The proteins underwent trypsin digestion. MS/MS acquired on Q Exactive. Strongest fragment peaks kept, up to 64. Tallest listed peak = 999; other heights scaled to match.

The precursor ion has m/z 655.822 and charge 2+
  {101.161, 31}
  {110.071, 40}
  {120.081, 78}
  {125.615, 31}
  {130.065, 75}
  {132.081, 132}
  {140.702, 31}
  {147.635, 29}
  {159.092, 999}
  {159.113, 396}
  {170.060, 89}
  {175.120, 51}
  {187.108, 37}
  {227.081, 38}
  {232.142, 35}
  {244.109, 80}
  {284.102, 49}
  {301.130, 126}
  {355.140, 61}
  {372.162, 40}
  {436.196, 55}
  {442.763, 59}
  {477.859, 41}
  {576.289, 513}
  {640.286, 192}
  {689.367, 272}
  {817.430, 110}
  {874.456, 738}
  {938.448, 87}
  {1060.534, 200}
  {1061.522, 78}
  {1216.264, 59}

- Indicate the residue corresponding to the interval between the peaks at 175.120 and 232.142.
  The gap equals 57.022 and corresponds to glycine (G), which has a residue mass of 57.021.

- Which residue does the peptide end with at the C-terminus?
  Arginine (R)

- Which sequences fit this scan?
  SVWGGALGFGM(ox)GR
Probability correct: 0.99

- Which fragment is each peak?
  120.081 Imm-F, 159.092 Imm-W, 159.113 a2, 175.120 y1, 187.108 b2, 232.142 y2, 301.130 internal-WGG, 436.196 y4, 576.289 y6-CH4SO, 640.286 y6, 817.430 y9-CH4SO, 874.456 y10-CH4SO, 938.448 y10, 1060.534 y11-CH4SO

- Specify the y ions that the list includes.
  y1, y2, y4, y6 and y10.

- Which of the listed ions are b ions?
  b2.

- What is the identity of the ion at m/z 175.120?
  The peak at m/z 175.120 comes from y1, that is, the last residue (R), charge 1+.